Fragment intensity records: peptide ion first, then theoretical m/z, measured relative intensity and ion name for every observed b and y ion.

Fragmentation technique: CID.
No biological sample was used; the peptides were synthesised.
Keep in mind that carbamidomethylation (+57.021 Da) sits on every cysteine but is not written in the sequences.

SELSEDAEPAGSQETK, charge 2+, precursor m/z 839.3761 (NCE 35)
(330.166,20) "b3", (377.203,10) "y3", (417.198,20) "b4", (505.262,20) "y4", (546.241,20) "b5", (592.294,40) "y5"
(649.315,90) "y6", (661.268,50) "b6", (674.797,20) "y13(2+)", (720.352,10) "y7", (731.339,110) "y14(2+)", (732.305,60) "b7"
(795.860,10) "y15(2+)", (817.405,1000) "y8", (861.347,200) "b8", (946.448,170) "y9", (958.400,10) "b9", (1017.485,100) "y10"
(1029.437,40) "b10", (1086.459,30) "b11", (1132.512,110) "y11", (1173.491,20) "b12", (1261.554,40) "y12", (1301.549,10) "b13"
(1348.586,70) "y13", (1430.592,30) "b14", (1531.639,30) "b15"

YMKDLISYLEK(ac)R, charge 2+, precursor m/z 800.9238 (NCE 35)
(295.111,10) "b2", (345.224,90) "y2", (423.206,40) "b3", (474.267,140) "y3", (538.233,150) "b4", (587.351,190) "y4"
(651.317,210) "b5", (653.872,700) "y10(2+)", (719.392,100) "y11(2+)", (750.414,260) "y5", (764.401,490) "b6", (837.446,1000) "y6"
(851.433,100) "b7", (950.531,440) "y7", (1014.496,100) "b8", (1063.615,230) "y8", (1127.581,90) "b9", (1178.642,380) "y9"
(1256.623,80) "b10", (1306.737,60) "y10", (1426.729,50) "b11"

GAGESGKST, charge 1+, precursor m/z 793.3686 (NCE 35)
(315.130,20) "b4", (335.193,60) "y3", (392.214,80) "y4", (402.162,110) "b5", (459.183,240) "b6", (479.246,260) "y5"
(587.278,740) "b7", (608.289,20) "y6", (665.310,190) "y7", (674.310,1000) "b8"

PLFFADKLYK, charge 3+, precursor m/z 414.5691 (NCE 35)
(147.113,30) "y1", (211.144,100) "b2", (212.134,10) "y3(2+)", (276.181,70) "y4(2+)", (310.176,50) "y2", (333.695,30) "y5(2+)"
(358.213,50) "b3", (369.213,20) "y6(2+)", (423.260,80) "y3", (442.747,70) "y7(2+)", (466.766,20) "b8(2+)", (505.281,50) "b4"
(516.282,1000) "y8(2+)", (548.297,30) "b9(2+)", (551.355,40) "y4", (572.824,310) "y9(2+)", (576.318,30) "b5", (666.382,50) "y5"
(691.345,60) "b6", (737.419,110) "y6", (819.440,10) "b7", (884.488,50) "y7", (932.524,10) "b8"

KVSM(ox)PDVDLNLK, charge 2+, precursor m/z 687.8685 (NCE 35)
(228.171,68) "b2", (260.197,68) "y2", (374.240,68) "y3", (457.253,45) "y8(2+)", (462.238,91) "b4", (487.324,659) "y4"
(530.771,45) "y9(2+)", (558.274,23) "b10(2+)", (574.287,23) "y10(2+)", (602.351,91) "y5", (614.816,68) "b11(2+)", (623.821,45) "y11(2+)"
(674.318,114) "b6", (701.419,250) "y6", (773.386,68) "b7", (816.446,23) "y7", (888.413,523) "b8", (913.499,1000) "y8"
(1001.497,91) "b9", (1060.534,68) "y9", (1115.540,159) "b10", (1147.566,432) "y10", (1228.624,159) "b11", (1246.635,159) "y11"

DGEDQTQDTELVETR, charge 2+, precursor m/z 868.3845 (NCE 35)
(276.167,200) "y2", (302.098,20) "b3", (405.209,1000) "y3", (417.125,60) "b4", (504.278,500) "y4", (545.184,90) "b5"
(545.772,30) "y9(2+)", (617.362,470) "y5", (646.231,120) "b6", (660.326,60) "y11(2+)", (717.839,110) "y12(2+)", (746.404,250) "y6"
(774.290,190) "b7", (782.360,60) "y13(2+)", (810.871,160) "y14(2+)", (847.452,440) "y7", (889.317,90) "b8", (962.479,530) "y8"
(990.365,120) "b9", (1090.537,420) "y9", (1119.407,210) "b10", (1191.585,600) "y10", (1232.491,350) "b11", (1319.644,100) "y11"
(1331.560,740) "b12", (1434.671,70) "y12", (1460.602,140) "b13", (1561.650,40) "b14"

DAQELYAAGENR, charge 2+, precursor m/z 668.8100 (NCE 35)
(289.162,95) "y2", (315.130,63) "b3", (390.685,11) "y7(2+)", (418.204,147) "y3", (444.173,147) "b4", (475.226,1000) "y4"
(511.749,11) "y9(2+)", (546.263,537) "y5", (557.257,526) "b5", (575.778,126) "y10(2+)", (611.297,42) "y11(2+)", (617.300,748) "y6"
(720.320,516) "b6", (780.363,895) "y7", (791.357,442) "b7", (862.394,842) "b8", (893.448,242) "y8", (919.416,147) "b9"
(1022.490,179) "y9", (1048.458,116) "b10", (1162.501,63) "b11"

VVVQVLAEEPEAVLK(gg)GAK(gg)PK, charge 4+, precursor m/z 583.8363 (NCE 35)
(199.144,40) "b2", (244.166,30) "y2", (298.213,20) "b3", (323.866,20) "y7(3+)", (426.271,60) "b4", (428.754,70) "y6(2+)"
(455.933,460) "y11(3+)", (485.296,40) "y7(2+)", (486.303,30) "y3", (498.947,20) "y12(3+)", (525.340,220) "b5", (534.830,40) "y8(2+)"
(541.962,50) "y13(3+)", (557.341,60) "y4", (565.641,200) "y14(3+)", (570.348,30) "y9(2+)", (603.335,80) "y15(3+)", (614.362,70) "y5"
(634.870,20) "y10(2+)", (636.358,30) "y16(3+)", (638.424,160) "b6", (679.044,50) "y17(3+)", (683.396,1000) "y11(2+)", (697.060,20) "b18(3+)"
(709.461,70) "b7", (712.067,630) "y18(3+)", (745.090,30) "y19(3+)", (747.917,140) "y12(2+)", (812.439,170) "y13(2+)", (838.503,90) "b8"
(847.957,320) "y14(2+)", (904.499,50) "y15(2+)", (954.033,40) "y16(2+)", (967.546,60) "b9"

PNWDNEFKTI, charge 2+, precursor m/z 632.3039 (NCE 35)
(212.103,192) "b2", (233.150,250) "y2", (361.245,115) "y3", (398.182,96) "b3", (508.313,231) "y4", (513.209,327) "b4"
(526.756,38) "y8(2+)", (566.757,1000) "b9(2+)", (583.777,19) "y9(2+)", (751.398,250) "y6", (756.295,212) "b6", (866.425,154) "y7"
(903.363,269) "b7", (1031.458,769) "b8", (1052.505,346) "y8", (1132.506,115) "b9", (1166.548,96) "y9"

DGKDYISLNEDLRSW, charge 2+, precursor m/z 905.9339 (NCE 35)
(301.151,20) "b3", (416.178,130) "b4", (448.230,100) "y3", (560.275,10) "y9(2+)", (561.314,560) "y4", (579.241,120) "b5"
(616.817,20) "y10(2+)", (676.341,140) "y5", (692.325,350) "b6", (698.349,10) "y11(2+)", (755.862,20) "y12(2+)", (760.373,310) "b13(2+)"
(779.357,70) "b7", (803.889,250) "b14(2+)", (805.384,200) "y6", (819.910,160) "y13(2+)", (848.420,850) "y14(2+)", (892.441,60) "b8"
(919.427,300) "y7", (1006.484,30) "b9", (1032.511,190) "y8", (1119.543,1000) "y9", (1135.527,90) "b10", (1232.627,300) "y10"
(1250.554,300) "b11", (1363.638,50) "b12", (1395.690,200) "y11", (1510.717,140) "y12", (1519.739,10) "b13"

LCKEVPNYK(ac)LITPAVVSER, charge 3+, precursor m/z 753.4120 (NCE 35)
(274.122,30) "b2", (295.169,10) "y5(2+)", (304.162,20) "y2", (379.214,140) "y7(2+)", (391.194,60) "y3", (402.217,20) "b3"
(429.738,140) "y8(2+)", (486.280,30) "y9(2+)", (490.262,100) "y4", (502.747,30) "b8(2+)", (531.260,50) "b4", (542.822,30) "y10(2+)"
(587.800,310) "b9(2+)", (589.330,100) "y5", (627.874,100) "y11(2+)", (630.328,790) "b5", (644.342,560) "b10(2+)", (660.367,90) "y6"
(700.884,810) "b11(2+)", (709.406,90) "y12(2+)", (727.381,70) "b6", (757.420,40) "y7", (766.428,20) "y13(2+)", (799.934,30) "b13(2+)"
(814.954,760) "y14(2+)", (835.453,30) "b14(2+)", (841.424,40) "b7", (858.468,1000) "y8", (864.488,40) "y15(2+)", (884.987,70) "b15(2+)"
(929.009,30) "y16(2+)", (934.521,100) "b16(2+)", (971.552,530) "y9", (978.037,40) "b17(2+)", (993.057,60) "y17(2+)", (1004.487,60) "b8"
(1042.558,40) "b18(2+)", (1073.072,10) "y18(2+)", (1084.636,310) "y10", (1174.593,40) "b9", (1254.742,30) "y11", (1287.677,50) "b10"
(1400.761,60) "b11", (1501.808,30) "b12"

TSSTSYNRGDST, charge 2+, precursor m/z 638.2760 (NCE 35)
(189.087,120) "b2", (207.098,90) "y2", (276.119,20) "b3", (325.149,20) "y6(2+)", (377.167,50) "b4", (379.146,20) "y4"
(449.207,20) "b8(2+)", (450.196,30) "y8(2+)", (464.199,70) "b5", (500.720,50) "y9(2+)", (535.247,1000) "y5", (544.236,540) "y10(2+)"
(578.747,910) "b11(2+)", (587.752,170) "y11(2+)", (627.262,50) "b6", (649.290,390) "y6", (741.305,30) "b7", (812.353,620) "y7"
(897.406,190) "b8", (899.385,650) "y8", (954.428,70) "b9", (1000.433,270) "y9", (1069.454,450) "b10", (1087.465,370) "y10"
(1156.487,40) "b11"